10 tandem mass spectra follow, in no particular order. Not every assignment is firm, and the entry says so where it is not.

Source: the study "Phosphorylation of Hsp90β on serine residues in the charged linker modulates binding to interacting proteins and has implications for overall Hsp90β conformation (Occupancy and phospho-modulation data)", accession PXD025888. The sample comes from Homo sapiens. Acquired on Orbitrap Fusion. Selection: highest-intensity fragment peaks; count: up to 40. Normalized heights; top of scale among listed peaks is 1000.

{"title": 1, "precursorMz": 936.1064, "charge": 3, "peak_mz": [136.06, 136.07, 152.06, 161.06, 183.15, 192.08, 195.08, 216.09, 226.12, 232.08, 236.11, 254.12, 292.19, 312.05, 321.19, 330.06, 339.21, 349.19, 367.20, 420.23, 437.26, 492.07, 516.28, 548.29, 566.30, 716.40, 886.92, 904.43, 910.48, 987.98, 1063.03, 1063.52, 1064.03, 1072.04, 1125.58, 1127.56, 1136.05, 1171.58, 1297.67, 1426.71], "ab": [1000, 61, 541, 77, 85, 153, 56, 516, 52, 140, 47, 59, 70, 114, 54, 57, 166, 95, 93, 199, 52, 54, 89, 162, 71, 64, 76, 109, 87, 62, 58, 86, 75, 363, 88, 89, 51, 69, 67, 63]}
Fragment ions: no assignments
Interpretation: unassigned
Observed mass: 2805.297 Da

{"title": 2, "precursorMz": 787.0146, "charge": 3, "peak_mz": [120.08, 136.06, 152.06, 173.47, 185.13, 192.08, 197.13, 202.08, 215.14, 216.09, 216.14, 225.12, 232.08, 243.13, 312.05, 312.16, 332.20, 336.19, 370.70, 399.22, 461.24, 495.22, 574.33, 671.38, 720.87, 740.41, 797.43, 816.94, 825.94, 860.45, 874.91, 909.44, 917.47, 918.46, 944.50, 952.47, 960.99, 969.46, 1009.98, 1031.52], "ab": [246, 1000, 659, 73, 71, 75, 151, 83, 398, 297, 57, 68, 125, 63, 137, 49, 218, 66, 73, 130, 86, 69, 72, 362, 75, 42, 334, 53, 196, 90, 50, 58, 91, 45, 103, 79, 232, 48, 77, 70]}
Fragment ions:
185.13  y1
332.20  y2
461.24  y3
574.33  y4
671.38  y5
336.19  y5^2
874.91  y14^2
243.13  b2
740.41  y6-98
370.70  y6-98^2
797.43  y7-98
399.22  y7-98^2
944.50  y8-98
1031.52  y9-98
720.87  y12-98^2
825.94  y14-98^2
909.44  y15-98^2
1009.98  y17-98^2
225.12  b2-18
312.16  b3-18
969.46  b8-18
215.14  a2
202.08  internal SN
120.08  Imm-F
216.14  a2 iso1
Interpretation: ELSNS(+79.97)PLR(+10.01)ENSFGS(+79.97)PLEFR(+10.01) 90%; else ELS(+79.97)NSPLR(+10.01)ENSFGS(+79.97)PLEFR(+10.01) 10%
Monoisotopic mass: 2358.0197 Da | From protein: Serine/arginine repetitive matrix protein 2 (SRRM2, Q9UQ35) | Position in protein: 1316-1334 | Observed mass: 2358.022 Da

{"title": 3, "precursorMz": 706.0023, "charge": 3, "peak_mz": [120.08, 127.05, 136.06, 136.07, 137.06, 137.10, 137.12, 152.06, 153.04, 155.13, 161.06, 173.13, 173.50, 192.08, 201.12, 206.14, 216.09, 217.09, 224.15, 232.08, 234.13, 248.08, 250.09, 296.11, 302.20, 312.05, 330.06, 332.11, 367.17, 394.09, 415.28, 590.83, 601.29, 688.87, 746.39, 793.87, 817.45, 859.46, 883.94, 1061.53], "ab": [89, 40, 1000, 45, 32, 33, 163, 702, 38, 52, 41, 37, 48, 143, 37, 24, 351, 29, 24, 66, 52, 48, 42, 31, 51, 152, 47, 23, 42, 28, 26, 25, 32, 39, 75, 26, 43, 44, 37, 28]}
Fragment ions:
155.13  y1
302.20  y2
415.28  y3
746.39  y6
859.46  y7
1061.53  y9
367.17  b3
817.45  b7
793.87  b14^2
137.12  y1-18
601.29  y11-98^2
883.94  y16-98^2
234.13  b2-18
224.15  a2
120.08  Imm-F
Interpretation: DK(+8.01)DLNSK(+8.01)S(+79.97)ASDLSEDLFK(+8.01) 75%; else DK(+8.01)DLNSK(+8.01)SAS(+79.97)DLSEDLFK(+8.01) 15%; else DK(+8.01)DLNS(+79.97)K(+8.01)SASDLSEDLFK(+8.01) 10%
From protein: RNA polymerase-associated protein RTF1 homolog (RTF1, Q92541) | Position in protein: 643-660 | Observed mass: 2114.985 Da

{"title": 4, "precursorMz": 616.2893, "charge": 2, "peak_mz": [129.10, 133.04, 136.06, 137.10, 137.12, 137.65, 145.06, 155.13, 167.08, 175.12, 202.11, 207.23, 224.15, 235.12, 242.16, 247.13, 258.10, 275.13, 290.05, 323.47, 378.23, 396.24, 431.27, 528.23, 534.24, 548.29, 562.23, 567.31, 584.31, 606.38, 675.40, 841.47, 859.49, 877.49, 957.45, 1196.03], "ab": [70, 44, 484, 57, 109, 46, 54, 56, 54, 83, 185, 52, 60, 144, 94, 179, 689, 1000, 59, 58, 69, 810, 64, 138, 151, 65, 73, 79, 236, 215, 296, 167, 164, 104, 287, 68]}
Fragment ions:
155.13  y1
242.16  y2
396.24  y4
606.38  y6
957.45  y9
275.13  b2
137.12  y1-18
224.15  y2-18
378.23  y4-18
675.40  y7-98
859.49  y9-98
528.23  b5-98
247.13  a2
567.31  precursor-98^2
145.06  internal GS
235.12  internal HP
562.23  internal PSS(+79.97)PL
Interpretation: HHPSS(+79.97)PLPGSK(+8.01) 90%; else HHPS(+79.97)SPLPGSK(+8.01) 5%
Monoisotopic mass: 1230.5638 Da | From protein: KAT8 regulatory NSL complex subunit 3 (KANSL3, Q9P2N6) | Position in protein: 629-639 | Observed mass: 1230.564 Da

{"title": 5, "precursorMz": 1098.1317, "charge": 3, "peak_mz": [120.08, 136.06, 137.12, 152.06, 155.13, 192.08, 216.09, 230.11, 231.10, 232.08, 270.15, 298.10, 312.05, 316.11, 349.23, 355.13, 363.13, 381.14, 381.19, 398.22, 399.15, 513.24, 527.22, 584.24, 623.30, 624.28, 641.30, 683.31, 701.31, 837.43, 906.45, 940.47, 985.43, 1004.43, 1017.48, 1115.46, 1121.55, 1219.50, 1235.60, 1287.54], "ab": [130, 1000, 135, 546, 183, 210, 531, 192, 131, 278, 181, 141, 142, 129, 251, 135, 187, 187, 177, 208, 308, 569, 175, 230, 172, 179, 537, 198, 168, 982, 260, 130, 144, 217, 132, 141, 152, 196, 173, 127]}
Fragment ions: no assignments
Interpretation: not identified
Observed mass: 3291.373 Da

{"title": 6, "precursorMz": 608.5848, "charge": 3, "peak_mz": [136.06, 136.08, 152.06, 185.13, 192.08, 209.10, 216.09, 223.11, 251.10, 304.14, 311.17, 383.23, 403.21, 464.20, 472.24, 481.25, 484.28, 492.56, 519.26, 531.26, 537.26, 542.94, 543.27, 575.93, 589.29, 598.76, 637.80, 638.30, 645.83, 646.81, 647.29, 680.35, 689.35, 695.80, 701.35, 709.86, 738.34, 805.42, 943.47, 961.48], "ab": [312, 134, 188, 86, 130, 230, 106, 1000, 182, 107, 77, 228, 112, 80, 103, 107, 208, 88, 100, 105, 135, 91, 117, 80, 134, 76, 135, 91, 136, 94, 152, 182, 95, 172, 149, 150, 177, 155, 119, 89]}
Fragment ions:
185.13  y1
383.23  y3
484.28  y4
311.17  y5^2
805.42  y7
403.21  y7^2
598.76  y10^2
647.29  y11^2
251.10  b2
961.48  y9-98
738.34  y13-98^2
223.11  a2
575.93  precursor-98^3
136.08  Imm-Y
Interpretation: SYIS(+79.97)PHSS(+79.97)PSHTPTR(+10.01) 85%; else SYIS(+79.97)PHS(+79.97)SPSHTPTR(+10.01) 15%
Monoisotopic mass: 1822.7316 Da | From protein: Autophagy-related protein 2 homolog B (ATG2B, Q96BY7) | Position in protein: 1576-1590 | Observed mass: 1822.733 Da

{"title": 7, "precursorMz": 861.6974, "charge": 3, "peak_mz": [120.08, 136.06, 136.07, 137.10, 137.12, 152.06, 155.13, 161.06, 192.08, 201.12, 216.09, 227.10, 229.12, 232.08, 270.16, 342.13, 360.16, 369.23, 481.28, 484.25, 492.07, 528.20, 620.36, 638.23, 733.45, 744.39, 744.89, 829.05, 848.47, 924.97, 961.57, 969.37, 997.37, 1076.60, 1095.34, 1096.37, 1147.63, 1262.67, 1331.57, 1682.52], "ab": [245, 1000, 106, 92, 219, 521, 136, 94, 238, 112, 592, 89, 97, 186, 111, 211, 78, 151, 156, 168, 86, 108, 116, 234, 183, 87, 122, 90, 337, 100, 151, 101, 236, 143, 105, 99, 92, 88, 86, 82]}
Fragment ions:
155.13  y1
270.16  y2
369.23  y3
484.25  y4
620.36  y5
733.45  y6
848.47  y7
961.57  y8
481.28  y8^2
1076.60  y9
1147.63  y10
1262.67  y11
744.89  y13^2
1095.34  b10
137.12  y1-18
638.23  b7-98
997.37  b10-98
829.05  precursor-98^3
201.12  internal DI-28
227.10  internal PE
229.12  internal DI
342.13  internal PED
360.16  internal PDF
528.20  internal PEDAD
120.08  Imm-F
Interpretation: DGSGDS(+79.97)HPDFPEDADIDLK(+8.01)DVDK(+8.01) 60%; else DGS(+79.97)GDSHPDFPEDADIDLK(+8.01)DVDK(+8.01) 40%
From protein: Peptidyl-prolyl cis-trans isomerase D (PPID, Q08752) | Position in protein: 196-218 | Observed mass: 2582.070 Da

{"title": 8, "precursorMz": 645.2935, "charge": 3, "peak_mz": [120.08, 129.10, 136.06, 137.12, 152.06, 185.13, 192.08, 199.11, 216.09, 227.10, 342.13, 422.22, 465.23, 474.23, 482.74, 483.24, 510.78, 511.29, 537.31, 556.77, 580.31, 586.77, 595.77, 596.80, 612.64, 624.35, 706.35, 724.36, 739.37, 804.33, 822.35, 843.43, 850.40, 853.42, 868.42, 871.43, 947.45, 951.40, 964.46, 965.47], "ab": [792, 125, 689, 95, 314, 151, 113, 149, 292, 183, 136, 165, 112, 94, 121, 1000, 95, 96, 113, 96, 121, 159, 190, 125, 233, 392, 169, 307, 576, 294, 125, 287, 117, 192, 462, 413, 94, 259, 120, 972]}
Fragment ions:
185.13  y1
537.31  y4
624.35  y5
739.37  y6
868.42  y7
965.47  y8
483.24  y8^2
556.77  y9^2
511.29  b5
822.35  b8
850.40  y7-18
474.23  y8-18^2
580.31  b6-98
724.36  b8-98
804.33  b8-18
871.43  b9-98
951.40  b9-18
612.64  precursor-98^3
199.11  internal PE-28
227.10  internal PE
342.13  internal PED
120.08  Imm-F
Interpretation: ASSR(+10.01)VS(+79.97)GSFPEDSSK(+8.01)ER(+10.01) 70%; else ASS(+79.97)R(+10.01)VSGSFPEDSSK(+8.01)ER(+10.01) 10%; else AS(+79.97)SR(+10.01)VSGSFPEDSSK(+8.01)ER(+10.01) 10%; else ASSR(+10.01)VSGS(+79.97)FPEDSSK(+8.01)ER(+10.01) 5%
From protein: Syntaxin-7 (STX7, O15400) | Position in protein: 124-140 | Observed mass: 1932.859 Da

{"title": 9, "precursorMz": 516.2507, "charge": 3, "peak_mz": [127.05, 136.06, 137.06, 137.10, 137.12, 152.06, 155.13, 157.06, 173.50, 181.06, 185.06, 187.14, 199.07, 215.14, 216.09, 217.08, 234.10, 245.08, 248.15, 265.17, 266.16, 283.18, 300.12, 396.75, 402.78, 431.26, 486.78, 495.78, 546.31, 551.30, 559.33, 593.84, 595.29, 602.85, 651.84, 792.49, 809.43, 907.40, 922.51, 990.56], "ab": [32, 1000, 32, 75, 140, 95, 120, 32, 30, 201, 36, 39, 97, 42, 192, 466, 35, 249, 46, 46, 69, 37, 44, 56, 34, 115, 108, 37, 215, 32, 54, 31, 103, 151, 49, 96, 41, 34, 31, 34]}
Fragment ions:
155.13  y1
283.18  y2
559.33  y4
792.49  y6
396.75  y6^2
595.29  y9^2
651.84  y10^2
245.08  b2
137.12  y1-18
265.17  y2-18
266.16  y2-17
431.26  y7-98^2
990.56  y8-98
495.78  y8-98^2
546.31  y9-98^2
602.85  y10-98^2
217.08  a2
187.14  internal LT-28
215.14  internal LT
Interpretation: DELTES(+79.97)PK(+8.01)YIQK(+8.01) 99%
Monoisotopic mass: 1545.7299 Da | From protein: SERPINE1 mRNA-binding protein 1 (SERBP1, Q8NC51) | Position in protein: 229-240 | Observed mass: 1545.730 Da

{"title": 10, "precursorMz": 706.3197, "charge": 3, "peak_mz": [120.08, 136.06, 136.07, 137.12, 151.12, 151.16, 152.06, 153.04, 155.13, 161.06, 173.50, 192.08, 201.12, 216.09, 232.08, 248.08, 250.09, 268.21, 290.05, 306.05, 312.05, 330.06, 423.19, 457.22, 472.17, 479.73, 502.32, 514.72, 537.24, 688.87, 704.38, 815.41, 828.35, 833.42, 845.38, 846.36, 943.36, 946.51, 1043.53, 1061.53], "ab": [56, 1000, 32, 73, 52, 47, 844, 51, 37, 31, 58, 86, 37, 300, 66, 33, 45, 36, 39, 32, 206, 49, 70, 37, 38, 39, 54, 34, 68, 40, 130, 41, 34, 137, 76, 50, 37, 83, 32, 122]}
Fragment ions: no assignments
Interpretation: none found
Observed mass: 2115.937 Da